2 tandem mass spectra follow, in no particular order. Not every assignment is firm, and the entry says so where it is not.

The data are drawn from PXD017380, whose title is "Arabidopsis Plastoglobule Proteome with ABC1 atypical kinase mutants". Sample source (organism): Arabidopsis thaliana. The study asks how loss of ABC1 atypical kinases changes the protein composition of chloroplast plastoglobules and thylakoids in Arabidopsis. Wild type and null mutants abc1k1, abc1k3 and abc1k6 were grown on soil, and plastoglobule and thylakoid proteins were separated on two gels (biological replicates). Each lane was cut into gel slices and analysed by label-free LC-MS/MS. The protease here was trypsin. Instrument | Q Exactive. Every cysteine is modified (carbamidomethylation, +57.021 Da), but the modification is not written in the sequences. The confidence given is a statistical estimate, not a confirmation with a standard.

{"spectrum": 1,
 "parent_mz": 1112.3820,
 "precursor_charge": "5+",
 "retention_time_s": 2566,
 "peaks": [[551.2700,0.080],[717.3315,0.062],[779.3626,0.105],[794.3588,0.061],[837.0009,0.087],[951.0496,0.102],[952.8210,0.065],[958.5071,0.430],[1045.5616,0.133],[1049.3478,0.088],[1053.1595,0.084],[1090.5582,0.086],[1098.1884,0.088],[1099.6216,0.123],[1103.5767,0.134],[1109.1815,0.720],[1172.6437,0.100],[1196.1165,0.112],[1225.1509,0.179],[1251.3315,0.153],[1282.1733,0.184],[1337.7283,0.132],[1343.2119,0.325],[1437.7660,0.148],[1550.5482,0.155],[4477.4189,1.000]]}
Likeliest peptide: unknown

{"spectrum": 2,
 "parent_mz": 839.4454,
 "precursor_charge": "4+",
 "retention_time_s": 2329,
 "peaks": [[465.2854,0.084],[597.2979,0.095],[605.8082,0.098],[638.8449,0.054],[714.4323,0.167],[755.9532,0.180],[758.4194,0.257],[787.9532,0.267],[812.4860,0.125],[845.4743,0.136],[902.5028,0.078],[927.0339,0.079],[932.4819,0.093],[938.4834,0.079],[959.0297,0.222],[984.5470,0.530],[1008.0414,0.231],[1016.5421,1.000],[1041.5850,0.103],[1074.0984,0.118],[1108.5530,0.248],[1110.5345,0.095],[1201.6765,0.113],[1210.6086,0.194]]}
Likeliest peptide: unassigned